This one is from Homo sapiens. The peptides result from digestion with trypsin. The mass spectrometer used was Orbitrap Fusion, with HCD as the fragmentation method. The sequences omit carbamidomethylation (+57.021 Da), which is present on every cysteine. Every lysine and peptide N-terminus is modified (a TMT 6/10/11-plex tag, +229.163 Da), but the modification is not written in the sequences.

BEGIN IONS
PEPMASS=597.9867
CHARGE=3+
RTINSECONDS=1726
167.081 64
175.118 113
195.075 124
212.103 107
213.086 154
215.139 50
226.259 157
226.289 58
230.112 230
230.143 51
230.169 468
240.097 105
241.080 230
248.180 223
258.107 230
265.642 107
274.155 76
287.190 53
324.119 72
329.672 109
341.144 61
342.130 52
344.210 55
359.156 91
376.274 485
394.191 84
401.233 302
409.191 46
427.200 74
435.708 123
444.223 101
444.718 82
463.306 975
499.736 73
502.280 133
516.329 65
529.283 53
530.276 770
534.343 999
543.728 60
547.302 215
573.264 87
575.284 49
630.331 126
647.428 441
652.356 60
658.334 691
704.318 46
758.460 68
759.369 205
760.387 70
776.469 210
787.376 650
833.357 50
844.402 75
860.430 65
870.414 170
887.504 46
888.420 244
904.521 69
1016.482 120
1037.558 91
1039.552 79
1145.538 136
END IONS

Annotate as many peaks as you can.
{"376.27": "y1 +K", "463.31": "y2 +S", "534.34": "y3 +A", "647.43": "y4 +L", "776.47": "y5 +E", "904.52": "y6 +Q", "287.19": "b1 +G", "344.21": "b2 +G", "401.23": "b3 +G", "530.28": "b4 +E", "658.33": "b5 +Q", "787.38": "b6 +E", "888.42": "b7 +T", "1016.48": "b8 +Q", "516.33": "y3-H2O", "758.46": "y5-H2O", "887.50": "y6-NH3", "870.41": "b7-H2O", "502.28": "a4", "860.43": "a7", "212.10": "int(TQ-H2O)", "230.11": "int(TQ)", "240.10": "int(EQ-H2O)", "258.11": "int(EQ)", "341.14": "int(QET-H2O)", "359.16": "int(QET)", "230.17": "whole tag"}

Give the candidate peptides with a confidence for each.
{"GGGEQETQELASK": 0.99}